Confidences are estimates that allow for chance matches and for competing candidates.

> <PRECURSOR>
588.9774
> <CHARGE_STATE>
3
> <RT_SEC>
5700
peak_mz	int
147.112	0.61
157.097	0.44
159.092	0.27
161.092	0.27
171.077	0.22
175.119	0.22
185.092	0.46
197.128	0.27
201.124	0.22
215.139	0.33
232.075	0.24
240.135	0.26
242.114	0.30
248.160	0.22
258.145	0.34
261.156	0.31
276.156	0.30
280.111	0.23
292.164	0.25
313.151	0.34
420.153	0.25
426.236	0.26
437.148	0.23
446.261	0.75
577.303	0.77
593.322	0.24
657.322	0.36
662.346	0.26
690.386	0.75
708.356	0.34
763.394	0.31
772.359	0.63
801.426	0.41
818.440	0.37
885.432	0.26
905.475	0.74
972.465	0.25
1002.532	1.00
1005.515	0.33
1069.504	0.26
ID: YKEQLTPSQLMGLEK (99%)
Modifications: none
Backbone bonds with an ion: 11 of 14
Protein's organism: Rattus norvegicus
Stretches of unproven order: E3-L5, G12-L13
Assignments: y1 at 147.112; int(PS-CO) at 157.097; int(PS) at 185.092; int(LT-H2O) at 197.128; int(LT) at 215.139; y2-H2O at 258.145; y2 at 276.156; b2 at 292.164; int(PSQ) at 313.151; int(PSQL) at 426.236; y4 at 446.261; y5 at 577.303; b5 at 662.346; y6 at 690.386; b6 at 763.394; y14++ at 801.426; y7 at 818.440; y8 at 905.475; y9 at 1002.532
Likely also present: TSAC[+57.0215]FEPSLDYM[+15.9949]VTK (3+), giving y2 at 248.160; b4 at 420.153; y5 at 657.322; y7 at 885.432; y8 at 972.465

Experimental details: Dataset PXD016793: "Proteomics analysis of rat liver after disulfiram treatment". Sample origin: Rattus norvegicus. Experimental condition: strain: Sprague-Dawley; material: liver; treatment: none (standard diet alone); dose: 0 mg/kg body weight; medium: standard diet; time: 12 weeks. Enzyme used for proteolysis: trypsin. Mass spectrometer Q Exactive, fragmentation HCD.